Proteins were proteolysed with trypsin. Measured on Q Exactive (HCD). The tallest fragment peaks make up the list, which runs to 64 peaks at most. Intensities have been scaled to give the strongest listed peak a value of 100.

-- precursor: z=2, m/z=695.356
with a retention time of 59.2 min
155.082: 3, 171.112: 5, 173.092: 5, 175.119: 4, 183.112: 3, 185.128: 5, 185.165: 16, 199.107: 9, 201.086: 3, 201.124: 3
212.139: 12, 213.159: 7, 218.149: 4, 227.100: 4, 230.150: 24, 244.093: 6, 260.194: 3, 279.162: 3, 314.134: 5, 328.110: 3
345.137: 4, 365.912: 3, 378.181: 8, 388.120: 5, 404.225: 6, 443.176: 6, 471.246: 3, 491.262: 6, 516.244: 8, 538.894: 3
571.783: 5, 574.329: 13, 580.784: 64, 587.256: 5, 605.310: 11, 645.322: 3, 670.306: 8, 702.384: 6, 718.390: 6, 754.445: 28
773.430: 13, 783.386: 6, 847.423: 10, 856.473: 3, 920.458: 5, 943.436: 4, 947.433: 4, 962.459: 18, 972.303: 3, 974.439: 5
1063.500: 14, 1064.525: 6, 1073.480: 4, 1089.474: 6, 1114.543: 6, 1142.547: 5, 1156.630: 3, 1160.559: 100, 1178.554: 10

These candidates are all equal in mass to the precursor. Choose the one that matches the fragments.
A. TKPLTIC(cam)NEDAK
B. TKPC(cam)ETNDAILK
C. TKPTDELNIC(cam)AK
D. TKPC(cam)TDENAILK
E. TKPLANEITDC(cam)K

Final answer: C, TKPTDELNIC(cam)AK. The counts of b and y ions that match are 5 for A, 5 for B, 11 for C, 5 for D and 4 for E.

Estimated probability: 99%
Ion assignments:
PT-CO internal	171.112
PT internal	199.107
y2-NH3+	201.124
b2-H2O+	212.139
y2+	218.149
b2+	230.150
PTD internal	314.134
y3+	378.181
PTDE internal	443.176
y4+	491.262
y10-H2O++	571.783
y10++	580.784
y5+	605.310
PTDELN internal	670.306
y6+	718.390
y7+	847.423
y8+	962.459
y9+	1063.500
y10-H2O+	1142.547
y10+	1160.559